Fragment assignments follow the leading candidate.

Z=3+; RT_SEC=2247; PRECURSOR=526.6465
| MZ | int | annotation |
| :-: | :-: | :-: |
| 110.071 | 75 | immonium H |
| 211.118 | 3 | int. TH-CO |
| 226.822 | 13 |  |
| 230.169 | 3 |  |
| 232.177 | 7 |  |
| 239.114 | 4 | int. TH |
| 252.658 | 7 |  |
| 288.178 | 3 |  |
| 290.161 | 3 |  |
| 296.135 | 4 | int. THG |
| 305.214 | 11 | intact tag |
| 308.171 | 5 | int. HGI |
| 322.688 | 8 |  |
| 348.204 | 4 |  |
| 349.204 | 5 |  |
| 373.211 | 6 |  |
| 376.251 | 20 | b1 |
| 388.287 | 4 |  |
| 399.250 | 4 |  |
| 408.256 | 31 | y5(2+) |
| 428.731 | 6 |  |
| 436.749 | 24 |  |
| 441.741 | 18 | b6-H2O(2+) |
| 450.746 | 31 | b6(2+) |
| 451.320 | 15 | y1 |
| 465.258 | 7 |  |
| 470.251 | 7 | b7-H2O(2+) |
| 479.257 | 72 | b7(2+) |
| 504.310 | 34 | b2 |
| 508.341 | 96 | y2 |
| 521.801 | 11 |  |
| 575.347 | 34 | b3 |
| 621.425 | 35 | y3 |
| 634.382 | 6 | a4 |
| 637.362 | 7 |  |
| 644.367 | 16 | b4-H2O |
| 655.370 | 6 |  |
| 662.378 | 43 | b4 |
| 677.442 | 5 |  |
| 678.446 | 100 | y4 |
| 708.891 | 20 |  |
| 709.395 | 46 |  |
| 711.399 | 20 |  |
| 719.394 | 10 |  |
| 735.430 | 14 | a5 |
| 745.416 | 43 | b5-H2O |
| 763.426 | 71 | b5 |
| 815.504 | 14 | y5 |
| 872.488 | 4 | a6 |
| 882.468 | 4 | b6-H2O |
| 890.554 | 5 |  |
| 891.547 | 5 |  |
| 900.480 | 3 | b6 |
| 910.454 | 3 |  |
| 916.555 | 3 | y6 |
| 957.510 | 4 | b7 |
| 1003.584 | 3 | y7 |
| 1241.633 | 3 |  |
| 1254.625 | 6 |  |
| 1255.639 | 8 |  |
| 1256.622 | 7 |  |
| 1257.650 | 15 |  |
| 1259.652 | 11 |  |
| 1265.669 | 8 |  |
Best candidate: [+304.2071]-AQASTHGIGK[+304.2071] - 0.99
Precursor error: -0.4 ppm | Intensity explained: 73% | Bond coverage: 9 of 9 | Stretches of unproven order: none

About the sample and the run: Protease: trypsin. The instrument used was Orbitrap Fusion Lumos.